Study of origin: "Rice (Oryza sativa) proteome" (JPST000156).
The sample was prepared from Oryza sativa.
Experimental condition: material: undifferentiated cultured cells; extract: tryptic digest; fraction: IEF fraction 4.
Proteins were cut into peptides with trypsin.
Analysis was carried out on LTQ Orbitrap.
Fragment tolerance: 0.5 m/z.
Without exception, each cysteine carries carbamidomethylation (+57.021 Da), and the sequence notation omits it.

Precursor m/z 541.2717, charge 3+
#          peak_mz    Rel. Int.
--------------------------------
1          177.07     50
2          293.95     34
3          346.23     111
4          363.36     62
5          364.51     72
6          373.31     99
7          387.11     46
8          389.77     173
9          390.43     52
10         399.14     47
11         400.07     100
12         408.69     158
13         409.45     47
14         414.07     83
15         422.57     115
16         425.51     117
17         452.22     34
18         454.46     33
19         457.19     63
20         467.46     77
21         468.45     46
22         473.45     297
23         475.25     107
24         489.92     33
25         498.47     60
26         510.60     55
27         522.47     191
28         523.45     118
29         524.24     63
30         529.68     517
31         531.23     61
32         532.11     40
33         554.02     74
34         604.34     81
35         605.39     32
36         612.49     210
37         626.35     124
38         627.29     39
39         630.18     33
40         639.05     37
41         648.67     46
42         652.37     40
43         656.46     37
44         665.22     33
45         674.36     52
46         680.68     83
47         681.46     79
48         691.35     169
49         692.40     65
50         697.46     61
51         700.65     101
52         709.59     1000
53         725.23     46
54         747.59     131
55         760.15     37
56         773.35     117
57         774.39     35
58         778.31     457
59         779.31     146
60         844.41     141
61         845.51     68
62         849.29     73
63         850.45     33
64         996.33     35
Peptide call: GFGHVQFASSEEAKK (99%)
Elemental formula: C72H108N20O23 | Calculated mass: 1620.7896 Da | Error: +2.2 ppm | Bonds covered: 11 of 14 | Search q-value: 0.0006 | Taxon: Oryza sativa
Fragment ions:
ion	m/z
a2	177.07
y3	346.23
y7++	389.77
b4	399.14
y11+++	408.69
b8++	422.57
y8++	425.51
y13+++	473.45
y4	475.25
y14+++	522.47
y5	604.34
y5 iso1	605.39
y11++	612.49
b6	626.35
b6 iso1	627.29
y12++	680.68
y6	691.35
y6 iso1	692.40
y13++	709.59
b7	773.35
b7 iso1	774.39
y7	778.31
y7 iso1	779.31
b8	844.41
b8 iso1	845.51